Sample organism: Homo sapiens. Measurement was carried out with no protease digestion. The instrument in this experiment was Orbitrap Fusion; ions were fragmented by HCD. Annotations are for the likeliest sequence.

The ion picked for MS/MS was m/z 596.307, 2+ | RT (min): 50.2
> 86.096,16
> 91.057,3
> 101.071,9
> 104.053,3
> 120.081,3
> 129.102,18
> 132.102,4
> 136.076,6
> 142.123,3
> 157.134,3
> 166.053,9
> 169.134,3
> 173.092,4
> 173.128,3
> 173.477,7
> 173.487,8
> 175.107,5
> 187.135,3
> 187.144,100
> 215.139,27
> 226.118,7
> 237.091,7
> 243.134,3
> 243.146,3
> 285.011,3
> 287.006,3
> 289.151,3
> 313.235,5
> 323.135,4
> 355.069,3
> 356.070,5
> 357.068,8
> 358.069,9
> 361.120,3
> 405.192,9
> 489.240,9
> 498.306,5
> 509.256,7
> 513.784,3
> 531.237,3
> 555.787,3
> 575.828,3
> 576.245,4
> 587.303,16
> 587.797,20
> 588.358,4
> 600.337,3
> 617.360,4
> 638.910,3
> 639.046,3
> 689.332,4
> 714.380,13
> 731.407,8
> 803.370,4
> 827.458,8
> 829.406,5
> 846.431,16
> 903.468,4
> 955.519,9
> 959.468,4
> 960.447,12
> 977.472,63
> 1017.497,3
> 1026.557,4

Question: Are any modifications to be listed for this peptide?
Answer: No modification to report.

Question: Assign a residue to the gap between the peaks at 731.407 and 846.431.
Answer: Gap 115.024: aspartate (D), residue mass 115.027.

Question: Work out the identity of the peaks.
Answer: 175.107 y2 +GV, 289.151 y3 +N, 617.360 y6 +KSL, 731.407 y7 +N, 846.431 y8 +D, 977.472 y9 +M, 489.240 y9(2+), 215.139 b2 +TI, 903.468 b8, 1017.497 b9 +N, 509.256 b9(2+), 600.337 y6-NH3, 714.380 y7-NH3, 829.406 y8-NH3, 959.468 y9-H2O, 960.447 y9-NH3, 187.144 a2, 587.303 parent-H2O(2+), 587.797 parent-NH3(2+), 243.146 NK internal, 361.120 MDN internal, 86.096 immonium L/I, 104.053 immonium M

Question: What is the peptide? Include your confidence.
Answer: TIMDNKSLNGV (secure, 99%)

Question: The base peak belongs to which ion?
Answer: The signal at m/z 187.144 corresponds to a2, namely the first 2 residues (TI), charge 1+, minus CO.

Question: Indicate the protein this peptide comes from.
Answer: E3 ubiquitin-protein ligase RNF8 (RNF8, O76064), residues 75 to 85.

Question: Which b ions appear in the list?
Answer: b2, b8 and b9.

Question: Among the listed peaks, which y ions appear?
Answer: y2, y3, y6, y7, y8 and y9.